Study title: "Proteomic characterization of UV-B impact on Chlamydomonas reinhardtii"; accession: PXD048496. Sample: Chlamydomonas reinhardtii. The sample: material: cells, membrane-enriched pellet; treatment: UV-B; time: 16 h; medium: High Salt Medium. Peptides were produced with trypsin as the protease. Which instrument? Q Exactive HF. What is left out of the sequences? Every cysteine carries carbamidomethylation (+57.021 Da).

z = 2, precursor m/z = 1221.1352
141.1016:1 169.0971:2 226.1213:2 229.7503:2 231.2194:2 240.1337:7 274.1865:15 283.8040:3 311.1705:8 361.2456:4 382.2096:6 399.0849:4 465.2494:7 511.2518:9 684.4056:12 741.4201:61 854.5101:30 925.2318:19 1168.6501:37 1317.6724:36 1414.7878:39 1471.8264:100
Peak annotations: y2 +VR 274.1865; y6 684.4056; y7 +G 741.4201; y8 +I 854.5101; y11 +SQV 1168.6501; y13 +FV 1414.7878; y14 +G 1471.8264; b6 511.2518; internal PA-28 141.1016; internal PA 169.0971; internal PAA 240.1337; internal PAAA 311.1705; internal PAAAA 382.2096
Peptide call: AEPAAAATTDAGFVSQVIGPVVDVR (strong, 90%)
Molecular formula: C107H173N29O36 | Theoretical neutral mass: 2440.2598 Da | Precursor error: -1.6 ppm | Bonds covered: 8 of 24 | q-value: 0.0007 | Protein match: ATP synthase subunit beta, mitochondrial (ATP2, P38482) | Neutral mass: 2440.256 Da | Residues the ladder does not order: A1-A6, A7-A11, F13-V14, S15-V17, P20-D23, V24-R25